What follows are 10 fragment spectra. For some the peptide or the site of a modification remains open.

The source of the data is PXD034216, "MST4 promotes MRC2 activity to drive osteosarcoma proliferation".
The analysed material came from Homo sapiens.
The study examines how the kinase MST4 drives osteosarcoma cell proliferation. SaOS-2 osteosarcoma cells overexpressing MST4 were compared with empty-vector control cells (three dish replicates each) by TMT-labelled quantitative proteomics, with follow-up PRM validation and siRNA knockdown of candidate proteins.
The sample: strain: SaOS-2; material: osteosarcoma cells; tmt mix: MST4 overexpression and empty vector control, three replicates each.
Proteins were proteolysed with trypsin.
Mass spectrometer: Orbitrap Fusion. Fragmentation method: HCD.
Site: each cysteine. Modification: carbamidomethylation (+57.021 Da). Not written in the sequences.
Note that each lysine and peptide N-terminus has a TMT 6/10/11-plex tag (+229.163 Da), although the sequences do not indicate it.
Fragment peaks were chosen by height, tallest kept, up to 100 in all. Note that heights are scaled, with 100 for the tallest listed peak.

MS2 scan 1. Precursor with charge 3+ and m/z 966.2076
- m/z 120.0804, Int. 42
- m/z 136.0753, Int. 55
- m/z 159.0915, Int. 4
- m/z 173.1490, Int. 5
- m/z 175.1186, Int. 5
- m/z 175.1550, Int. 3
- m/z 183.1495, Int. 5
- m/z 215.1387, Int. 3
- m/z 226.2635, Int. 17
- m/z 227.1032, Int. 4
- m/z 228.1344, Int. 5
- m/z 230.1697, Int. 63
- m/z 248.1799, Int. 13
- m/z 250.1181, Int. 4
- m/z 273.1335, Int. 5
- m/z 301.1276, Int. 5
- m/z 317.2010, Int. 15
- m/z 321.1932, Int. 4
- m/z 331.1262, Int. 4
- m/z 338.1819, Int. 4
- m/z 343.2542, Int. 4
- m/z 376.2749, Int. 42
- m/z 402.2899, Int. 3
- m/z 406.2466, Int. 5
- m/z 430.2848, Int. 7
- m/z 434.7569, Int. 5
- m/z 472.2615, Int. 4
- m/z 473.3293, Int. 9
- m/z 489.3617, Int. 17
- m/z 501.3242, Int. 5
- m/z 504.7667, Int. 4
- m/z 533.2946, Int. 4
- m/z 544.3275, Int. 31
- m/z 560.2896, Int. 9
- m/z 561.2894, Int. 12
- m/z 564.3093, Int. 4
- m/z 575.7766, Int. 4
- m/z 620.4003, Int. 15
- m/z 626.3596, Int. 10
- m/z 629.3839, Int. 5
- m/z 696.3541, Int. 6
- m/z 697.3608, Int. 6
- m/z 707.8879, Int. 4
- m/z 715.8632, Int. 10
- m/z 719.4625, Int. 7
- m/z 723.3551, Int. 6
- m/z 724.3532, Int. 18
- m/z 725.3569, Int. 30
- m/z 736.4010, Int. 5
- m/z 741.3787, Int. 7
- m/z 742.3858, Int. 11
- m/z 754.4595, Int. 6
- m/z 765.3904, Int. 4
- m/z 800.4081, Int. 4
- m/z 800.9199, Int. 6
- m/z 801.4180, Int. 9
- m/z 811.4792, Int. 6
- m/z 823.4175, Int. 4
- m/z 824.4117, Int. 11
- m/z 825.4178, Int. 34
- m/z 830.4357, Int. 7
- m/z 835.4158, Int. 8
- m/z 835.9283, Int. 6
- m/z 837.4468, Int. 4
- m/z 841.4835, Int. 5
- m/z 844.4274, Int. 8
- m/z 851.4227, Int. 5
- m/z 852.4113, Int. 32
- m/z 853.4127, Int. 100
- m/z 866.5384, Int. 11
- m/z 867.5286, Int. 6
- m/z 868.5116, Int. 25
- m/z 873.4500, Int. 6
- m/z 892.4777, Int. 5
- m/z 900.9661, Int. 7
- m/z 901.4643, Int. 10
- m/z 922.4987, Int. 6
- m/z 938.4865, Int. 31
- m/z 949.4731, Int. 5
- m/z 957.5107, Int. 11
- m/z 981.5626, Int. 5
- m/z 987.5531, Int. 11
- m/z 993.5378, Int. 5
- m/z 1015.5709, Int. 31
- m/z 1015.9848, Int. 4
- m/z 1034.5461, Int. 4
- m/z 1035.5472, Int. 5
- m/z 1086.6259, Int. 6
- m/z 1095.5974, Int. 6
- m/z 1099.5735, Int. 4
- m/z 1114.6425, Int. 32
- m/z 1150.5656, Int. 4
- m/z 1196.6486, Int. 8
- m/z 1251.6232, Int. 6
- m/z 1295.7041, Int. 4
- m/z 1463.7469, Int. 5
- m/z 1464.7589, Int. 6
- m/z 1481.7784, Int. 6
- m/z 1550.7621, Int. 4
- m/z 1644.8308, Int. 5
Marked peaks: none made
Best hit: none found

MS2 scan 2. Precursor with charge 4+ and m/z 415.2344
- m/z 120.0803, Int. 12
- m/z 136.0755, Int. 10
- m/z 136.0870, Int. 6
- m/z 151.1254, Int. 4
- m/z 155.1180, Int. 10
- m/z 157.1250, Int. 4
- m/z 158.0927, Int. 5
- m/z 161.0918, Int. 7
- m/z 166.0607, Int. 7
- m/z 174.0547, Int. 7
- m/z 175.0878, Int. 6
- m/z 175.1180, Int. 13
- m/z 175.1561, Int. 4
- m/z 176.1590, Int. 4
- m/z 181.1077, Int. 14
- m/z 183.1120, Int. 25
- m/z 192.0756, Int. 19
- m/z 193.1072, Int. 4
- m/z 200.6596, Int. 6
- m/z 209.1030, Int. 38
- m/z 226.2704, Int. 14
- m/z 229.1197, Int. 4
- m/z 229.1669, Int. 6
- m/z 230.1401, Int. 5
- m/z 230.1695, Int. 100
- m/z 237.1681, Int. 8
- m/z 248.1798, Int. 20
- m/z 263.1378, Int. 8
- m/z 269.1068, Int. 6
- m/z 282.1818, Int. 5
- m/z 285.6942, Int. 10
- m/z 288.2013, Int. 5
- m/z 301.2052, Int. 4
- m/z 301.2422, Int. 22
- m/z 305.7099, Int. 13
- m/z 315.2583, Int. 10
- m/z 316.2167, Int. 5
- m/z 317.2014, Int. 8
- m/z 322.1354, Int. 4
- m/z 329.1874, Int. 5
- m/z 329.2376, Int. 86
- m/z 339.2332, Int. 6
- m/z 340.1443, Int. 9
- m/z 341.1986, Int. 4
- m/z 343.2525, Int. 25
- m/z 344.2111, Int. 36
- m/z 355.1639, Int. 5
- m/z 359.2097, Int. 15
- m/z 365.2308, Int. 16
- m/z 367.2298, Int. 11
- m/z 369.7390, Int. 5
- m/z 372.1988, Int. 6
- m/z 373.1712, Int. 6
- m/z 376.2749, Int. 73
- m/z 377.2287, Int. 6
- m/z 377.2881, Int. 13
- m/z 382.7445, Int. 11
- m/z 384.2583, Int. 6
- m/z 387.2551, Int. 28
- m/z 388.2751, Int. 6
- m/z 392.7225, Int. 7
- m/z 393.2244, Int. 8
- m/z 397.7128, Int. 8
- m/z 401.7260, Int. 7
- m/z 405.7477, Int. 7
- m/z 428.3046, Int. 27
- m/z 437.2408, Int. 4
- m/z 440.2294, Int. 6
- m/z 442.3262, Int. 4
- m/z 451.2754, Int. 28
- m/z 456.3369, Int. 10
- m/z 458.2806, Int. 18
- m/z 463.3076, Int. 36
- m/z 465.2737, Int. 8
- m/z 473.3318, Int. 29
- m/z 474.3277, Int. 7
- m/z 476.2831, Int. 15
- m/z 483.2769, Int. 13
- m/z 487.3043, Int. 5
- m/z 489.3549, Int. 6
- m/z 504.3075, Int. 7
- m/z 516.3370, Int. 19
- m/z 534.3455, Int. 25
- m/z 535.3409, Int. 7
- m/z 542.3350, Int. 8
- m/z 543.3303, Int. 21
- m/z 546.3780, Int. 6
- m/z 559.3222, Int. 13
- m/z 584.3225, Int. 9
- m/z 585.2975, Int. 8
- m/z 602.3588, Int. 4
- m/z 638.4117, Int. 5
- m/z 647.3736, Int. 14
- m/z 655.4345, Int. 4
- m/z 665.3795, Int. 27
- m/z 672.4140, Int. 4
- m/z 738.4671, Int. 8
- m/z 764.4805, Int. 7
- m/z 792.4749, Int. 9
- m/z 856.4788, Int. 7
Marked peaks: none made
Best hit: not identified

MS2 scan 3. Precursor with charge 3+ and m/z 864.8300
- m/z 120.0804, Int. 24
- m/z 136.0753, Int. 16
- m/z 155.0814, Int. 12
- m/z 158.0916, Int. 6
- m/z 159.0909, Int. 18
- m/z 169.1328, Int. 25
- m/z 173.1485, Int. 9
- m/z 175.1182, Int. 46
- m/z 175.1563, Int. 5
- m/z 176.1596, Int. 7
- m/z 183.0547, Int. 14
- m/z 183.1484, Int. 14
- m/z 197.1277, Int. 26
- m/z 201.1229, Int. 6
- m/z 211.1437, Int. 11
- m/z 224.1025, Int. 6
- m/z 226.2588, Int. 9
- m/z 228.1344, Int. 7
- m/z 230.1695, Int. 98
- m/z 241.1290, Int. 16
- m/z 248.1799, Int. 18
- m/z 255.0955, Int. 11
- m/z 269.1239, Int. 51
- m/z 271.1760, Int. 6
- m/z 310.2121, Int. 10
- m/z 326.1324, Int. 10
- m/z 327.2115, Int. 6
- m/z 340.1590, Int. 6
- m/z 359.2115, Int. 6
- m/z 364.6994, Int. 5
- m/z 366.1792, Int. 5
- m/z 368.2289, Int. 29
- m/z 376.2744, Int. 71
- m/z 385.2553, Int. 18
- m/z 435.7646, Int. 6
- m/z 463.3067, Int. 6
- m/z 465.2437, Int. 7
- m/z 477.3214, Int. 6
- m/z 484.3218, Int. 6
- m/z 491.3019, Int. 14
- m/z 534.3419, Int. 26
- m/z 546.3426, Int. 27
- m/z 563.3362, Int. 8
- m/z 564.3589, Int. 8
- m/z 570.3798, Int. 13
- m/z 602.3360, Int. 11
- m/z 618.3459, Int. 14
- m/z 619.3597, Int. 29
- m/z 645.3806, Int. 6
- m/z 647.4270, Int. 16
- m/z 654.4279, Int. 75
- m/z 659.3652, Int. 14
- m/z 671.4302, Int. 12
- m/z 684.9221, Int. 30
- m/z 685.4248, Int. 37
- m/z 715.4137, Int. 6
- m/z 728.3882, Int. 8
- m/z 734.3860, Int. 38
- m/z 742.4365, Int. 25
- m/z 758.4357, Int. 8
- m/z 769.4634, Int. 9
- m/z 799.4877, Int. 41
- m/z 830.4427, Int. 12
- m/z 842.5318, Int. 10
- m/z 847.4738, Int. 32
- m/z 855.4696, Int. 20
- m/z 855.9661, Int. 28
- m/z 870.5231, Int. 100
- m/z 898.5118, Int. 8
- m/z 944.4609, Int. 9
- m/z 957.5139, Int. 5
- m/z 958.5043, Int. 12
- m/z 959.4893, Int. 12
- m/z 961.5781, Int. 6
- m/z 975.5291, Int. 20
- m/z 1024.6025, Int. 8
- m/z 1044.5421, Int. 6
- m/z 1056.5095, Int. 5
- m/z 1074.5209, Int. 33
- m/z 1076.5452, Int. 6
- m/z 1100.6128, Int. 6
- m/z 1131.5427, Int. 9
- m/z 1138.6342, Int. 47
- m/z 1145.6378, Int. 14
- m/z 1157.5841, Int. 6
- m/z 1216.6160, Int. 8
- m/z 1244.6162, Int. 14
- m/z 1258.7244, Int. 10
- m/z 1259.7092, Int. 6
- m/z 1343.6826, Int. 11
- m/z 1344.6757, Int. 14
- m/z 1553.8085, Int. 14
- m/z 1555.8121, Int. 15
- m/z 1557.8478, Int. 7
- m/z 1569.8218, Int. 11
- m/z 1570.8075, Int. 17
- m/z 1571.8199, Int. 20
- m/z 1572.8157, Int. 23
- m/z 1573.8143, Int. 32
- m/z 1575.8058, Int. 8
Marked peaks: none made
Best hit: not identified

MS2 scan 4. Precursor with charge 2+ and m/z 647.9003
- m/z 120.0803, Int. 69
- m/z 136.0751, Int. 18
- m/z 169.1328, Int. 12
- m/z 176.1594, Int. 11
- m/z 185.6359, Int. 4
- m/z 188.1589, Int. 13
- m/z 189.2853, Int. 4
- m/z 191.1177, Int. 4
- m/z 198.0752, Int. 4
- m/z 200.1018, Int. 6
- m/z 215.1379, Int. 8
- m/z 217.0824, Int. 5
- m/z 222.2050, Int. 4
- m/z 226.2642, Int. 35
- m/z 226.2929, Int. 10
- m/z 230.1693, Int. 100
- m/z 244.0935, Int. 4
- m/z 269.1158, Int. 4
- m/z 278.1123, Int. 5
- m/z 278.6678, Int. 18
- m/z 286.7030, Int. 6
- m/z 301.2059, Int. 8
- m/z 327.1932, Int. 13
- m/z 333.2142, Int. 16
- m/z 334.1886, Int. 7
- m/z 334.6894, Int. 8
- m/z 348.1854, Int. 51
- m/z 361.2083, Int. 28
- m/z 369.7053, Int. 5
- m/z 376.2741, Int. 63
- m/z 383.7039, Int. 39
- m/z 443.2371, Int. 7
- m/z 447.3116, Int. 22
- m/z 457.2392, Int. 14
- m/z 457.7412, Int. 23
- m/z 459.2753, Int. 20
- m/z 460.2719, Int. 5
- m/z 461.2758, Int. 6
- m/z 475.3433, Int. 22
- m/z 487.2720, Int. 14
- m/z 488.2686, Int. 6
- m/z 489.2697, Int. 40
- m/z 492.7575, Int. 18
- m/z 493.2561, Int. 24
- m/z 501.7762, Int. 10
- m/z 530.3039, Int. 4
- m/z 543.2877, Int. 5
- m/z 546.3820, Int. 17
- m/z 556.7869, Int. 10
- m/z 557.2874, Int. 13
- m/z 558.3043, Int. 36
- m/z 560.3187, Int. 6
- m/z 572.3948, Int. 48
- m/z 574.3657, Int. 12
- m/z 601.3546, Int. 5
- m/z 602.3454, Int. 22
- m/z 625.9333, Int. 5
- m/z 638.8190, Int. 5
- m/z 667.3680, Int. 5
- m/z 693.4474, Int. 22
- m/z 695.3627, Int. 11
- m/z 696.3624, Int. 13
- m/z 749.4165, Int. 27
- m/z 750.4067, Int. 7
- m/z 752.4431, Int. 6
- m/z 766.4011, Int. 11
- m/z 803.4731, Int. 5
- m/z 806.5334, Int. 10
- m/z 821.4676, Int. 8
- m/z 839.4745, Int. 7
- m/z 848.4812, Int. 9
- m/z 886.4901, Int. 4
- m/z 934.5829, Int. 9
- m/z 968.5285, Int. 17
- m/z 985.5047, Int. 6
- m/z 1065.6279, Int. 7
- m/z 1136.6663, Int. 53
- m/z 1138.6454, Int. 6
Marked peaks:
376.2741: y1
475.3433: y2
546.3820: y3
806.5334: y5
489.2697: b2
749.4165: b4
461.2758: a2
120.0803: immonium F
230.1693: intact tag
Best hit: VCFIAVK
Match confidence: outside chance
Lower-ranked matches: VCIFAVK, outside chance
These differ by one swap of neighbours.

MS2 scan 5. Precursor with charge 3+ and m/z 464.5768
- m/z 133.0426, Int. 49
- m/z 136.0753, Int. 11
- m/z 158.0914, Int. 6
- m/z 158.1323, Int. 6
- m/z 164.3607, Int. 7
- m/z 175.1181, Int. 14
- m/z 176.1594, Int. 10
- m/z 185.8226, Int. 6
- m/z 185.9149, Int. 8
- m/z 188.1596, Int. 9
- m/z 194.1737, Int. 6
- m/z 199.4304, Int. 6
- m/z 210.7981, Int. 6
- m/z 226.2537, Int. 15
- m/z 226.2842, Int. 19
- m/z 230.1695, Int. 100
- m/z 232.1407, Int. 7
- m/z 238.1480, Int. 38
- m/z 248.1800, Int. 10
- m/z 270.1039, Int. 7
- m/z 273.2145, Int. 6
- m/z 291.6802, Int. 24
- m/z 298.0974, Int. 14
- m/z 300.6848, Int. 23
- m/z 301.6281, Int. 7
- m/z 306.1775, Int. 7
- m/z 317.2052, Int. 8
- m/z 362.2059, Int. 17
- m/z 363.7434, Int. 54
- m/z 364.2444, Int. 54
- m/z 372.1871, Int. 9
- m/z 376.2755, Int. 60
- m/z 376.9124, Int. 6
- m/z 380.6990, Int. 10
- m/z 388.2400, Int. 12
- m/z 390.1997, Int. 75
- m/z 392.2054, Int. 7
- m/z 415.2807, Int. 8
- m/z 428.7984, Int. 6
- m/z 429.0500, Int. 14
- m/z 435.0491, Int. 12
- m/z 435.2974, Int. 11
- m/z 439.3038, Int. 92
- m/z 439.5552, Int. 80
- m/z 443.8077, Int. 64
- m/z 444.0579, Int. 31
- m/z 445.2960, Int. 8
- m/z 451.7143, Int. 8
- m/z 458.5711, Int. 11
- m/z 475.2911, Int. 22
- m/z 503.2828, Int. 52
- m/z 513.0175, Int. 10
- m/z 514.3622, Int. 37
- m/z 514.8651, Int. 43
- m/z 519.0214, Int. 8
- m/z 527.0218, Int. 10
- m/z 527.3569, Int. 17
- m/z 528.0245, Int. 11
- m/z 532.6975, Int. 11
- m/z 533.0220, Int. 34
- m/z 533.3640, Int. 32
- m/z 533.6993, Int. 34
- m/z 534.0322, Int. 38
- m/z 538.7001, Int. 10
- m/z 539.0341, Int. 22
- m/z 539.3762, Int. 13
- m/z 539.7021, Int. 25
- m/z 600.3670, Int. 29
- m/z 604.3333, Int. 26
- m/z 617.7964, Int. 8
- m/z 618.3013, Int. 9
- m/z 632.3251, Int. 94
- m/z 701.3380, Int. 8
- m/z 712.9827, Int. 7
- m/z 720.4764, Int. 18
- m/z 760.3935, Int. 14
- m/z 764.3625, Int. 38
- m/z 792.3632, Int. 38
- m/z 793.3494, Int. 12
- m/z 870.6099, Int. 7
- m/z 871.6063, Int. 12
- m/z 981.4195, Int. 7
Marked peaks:
376.2755: y1
600.3670: y3
300.6848: y3^2
760.3935: y4
380.6990: y4^2
390.1997: b1
503.2828: b2
632.3251: b3
792.3632: b4
445.2960: y2-H2O
291.6802: y3-H2O^2
372.1871: y4-NH3^2
362.2059: a1
475.2911: a2
604.3333: a3
764.3625: a4
458.5711: p-H2O^3
133.0426: immonium C(cam)
230.1695: intact tag
Best hit: CIECHSK
Match confidence: uncertain
Lower-ranked matches: none close

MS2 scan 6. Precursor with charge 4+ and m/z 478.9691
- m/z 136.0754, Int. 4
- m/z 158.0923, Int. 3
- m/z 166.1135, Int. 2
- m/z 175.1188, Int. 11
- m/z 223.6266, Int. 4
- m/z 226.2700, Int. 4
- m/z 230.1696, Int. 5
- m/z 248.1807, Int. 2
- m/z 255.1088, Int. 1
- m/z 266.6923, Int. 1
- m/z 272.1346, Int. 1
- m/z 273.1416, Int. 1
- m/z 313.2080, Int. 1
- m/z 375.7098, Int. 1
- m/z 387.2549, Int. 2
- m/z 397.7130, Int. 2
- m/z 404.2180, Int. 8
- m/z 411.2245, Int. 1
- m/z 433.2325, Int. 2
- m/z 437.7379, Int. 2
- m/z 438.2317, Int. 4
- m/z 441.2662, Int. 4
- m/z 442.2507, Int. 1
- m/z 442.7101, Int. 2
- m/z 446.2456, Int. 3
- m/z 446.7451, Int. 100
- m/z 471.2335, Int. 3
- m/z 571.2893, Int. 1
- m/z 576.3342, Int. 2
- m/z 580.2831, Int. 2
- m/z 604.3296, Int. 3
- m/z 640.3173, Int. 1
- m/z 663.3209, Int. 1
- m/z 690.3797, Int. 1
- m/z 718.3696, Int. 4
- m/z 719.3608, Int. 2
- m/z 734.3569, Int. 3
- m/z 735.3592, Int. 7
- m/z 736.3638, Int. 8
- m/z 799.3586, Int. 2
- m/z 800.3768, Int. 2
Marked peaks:
175.1188: y1
166.1135: y2^2
446.2456: y3
223.6266: y3^2
442.7101: y6^2
158.0923: y1-NH3
313.2080: y2-H2O
272.1346: y4-H2O^2
442.2507: b2-CH4SO
571.2893: b3-CH4SO
230.1696: intact tag
Best hit: M[Oxidation]EEEQHHWDDRR
Match confidence: uncertain
Lower-ranked matches: none close

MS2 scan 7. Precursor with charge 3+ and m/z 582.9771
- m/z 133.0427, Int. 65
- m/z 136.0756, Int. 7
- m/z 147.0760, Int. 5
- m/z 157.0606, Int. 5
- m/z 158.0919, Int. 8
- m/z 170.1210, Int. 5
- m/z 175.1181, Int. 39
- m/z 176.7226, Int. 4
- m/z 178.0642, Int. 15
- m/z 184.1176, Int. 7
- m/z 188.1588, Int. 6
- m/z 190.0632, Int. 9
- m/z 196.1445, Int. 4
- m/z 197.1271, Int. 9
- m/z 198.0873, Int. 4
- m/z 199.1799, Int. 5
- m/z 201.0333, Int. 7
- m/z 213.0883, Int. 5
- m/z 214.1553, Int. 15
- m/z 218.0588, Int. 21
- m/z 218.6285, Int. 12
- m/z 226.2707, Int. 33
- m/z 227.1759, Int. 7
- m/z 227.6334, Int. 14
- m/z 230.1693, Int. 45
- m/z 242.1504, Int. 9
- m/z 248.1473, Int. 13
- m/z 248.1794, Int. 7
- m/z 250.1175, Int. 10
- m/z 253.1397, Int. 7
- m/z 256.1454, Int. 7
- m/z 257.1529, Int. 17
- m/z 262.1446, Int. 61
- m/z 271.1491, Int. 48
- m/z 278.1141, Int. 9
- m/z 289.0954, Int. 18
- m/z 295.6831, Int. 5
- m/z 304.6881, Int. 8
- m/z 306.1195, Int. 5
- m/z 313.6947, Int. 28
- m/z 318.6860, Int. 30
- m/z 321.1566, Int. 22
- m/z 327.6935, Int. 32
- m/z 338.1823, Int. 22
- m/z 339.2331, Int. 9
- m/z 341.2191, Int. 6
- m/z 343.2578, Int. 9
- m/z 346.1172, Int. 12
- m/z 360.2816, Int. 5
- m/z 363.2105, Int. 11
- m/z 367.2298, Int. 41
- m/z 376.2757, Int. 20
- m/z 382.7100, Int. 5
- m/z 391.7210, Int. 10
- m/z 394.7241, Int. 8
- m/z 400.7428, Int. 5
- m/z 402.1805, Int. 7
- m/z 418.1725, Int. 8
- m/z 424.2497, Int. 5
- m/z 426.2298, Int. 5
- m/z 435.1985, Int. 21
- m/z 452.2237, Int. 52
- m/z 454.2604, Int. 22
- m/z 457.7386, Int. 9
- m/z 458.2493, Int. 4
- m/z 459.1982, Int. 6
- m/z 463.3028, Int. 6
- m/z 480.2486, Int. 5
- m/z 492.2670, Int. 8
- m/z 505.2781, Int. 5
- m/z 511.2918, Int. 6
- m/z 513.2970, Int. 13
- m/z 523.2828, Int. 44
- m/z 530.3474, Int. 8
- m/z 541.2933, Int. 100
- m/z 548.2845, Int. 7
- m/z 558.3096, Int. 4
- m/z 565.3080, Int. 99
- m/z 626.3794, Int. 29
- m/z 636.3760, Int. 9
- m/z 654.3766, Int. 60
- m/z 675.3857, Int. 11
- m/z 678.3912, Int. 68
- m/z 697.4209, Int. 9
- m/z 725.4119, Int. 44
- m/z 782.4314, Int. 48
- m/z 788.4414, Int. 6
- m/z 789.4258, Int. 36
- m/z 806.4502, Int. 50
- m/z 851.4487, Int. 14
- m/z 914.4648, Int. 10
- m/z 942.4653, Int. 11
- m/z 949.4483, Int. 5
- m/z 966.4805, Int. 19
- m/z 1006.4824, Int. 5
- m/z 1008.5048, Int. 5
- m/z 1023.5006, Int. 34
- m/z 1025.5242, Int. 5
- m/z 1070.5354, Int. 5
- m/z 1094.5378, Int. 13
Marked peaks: none made
Best hit: no reliable match

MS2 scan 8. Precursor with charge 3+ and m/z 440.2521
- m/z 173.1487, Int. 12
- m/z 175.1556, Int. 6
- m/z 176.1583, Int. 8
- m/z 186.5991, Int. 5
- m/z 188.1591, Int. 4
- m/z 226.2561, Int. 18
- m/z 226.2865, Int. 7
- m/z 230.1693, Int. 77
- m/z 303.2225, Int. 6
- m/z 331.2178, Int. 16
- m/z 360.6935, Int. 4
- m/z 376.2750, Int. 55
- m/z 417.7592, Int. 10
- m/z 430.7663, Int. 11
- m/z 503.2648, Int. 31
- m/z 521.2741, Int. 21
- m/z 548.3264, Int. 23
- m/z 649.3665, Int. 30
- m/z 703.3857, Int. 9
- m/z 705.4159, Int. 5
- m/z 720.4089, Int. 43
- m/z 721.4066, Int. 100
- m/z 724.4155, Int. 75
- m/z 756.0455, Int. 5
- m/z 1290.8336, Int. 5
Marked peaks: none made
Best hit: unassigned

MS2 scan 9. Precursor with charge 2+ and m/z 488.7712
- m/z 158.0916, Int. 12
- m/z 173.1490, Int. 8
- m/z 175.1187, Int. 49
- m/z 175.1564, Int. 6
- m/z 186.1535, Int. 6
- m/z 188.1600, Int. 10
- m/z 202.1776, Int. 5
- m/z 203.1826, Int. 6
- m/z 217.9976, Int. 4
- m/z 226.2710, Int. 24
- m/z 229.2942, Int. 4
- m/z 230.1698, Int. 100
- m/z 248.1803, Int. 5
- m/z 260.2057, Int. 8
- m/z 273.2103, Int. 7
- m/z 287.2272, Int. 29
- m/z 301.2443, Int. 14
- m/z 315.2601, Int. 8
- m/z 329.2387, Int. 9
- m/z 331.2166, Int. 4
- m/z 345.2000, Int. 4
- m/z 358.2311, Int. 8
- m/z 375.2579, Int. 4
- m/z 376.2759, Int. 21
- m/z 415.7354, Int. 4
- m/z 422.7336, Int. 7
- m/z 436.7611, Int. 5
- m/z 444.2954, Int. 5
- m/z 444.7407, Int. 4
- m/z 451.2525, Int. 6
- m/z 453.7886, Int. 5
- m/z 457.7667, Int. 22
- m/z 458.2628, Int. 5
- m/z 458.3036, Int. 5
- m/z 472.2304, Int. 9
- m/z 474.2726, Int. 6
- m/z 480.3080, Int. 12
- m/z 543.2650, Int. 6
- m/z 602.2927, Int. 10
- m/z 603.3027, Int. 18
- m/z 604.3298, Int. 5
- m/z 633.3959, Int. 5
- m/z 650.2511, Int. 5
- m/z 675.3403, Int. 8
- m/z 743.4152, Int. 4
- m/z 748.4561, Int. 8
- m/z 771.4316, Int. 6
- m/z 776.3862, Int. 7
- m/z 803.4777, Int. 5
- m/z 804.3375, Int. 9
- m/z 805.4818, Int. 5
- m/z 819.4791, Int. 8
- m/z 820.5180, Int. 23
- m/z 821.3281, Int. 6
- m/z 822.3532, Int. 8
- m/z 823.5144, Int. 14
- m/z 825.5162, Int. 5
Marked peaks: none made
Best hit: not identified

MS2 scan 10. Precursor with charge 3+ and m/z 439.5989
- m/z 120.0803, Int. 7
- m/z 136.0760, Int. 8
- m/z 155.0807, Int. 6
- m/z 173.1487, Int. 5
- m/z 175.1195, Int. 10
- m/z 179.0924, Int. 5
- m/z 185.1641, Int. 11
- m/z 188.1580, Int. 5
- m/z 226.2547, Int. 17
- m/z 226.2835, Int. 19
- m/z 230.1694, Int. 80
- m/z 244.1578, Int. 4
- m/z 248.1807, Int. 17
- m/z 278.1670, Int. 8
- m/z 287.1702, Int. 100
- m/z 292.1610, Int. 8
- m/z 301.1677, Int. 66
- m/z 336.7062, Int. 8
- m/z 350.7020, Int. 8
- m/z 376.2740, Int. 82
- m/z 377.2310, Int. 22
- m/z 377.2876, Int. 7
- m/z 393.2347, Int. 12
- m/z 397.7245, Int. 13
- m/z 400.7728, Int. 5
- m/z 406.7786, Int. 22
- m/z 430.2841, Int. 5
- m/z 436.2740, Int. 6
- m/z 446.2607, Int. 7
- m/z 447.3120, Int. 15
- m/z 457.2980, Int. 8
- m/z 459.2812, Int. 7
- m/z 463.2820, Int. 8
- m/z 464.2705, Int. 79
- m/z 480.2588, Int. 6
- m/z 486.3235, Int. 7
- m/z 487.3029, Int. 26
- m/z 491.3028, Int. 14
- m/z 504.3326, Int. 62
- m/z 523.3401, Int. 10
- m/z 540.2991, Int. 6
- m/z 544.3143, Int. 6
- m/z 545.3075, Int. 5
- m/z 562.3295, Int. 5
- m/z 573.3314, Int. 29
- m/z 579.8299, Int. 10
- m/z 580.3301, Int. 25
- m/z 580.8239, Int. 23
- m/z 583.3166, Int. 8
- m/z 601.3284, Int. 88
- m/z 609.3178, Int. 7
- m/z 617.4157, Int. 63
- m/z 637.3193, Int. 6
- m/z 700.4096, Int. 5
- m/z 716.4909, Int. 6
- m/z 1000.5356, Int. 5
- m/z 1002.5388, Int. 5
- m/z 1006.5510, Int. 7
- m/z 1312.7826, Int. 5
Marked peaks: none made
Best hit: unidentified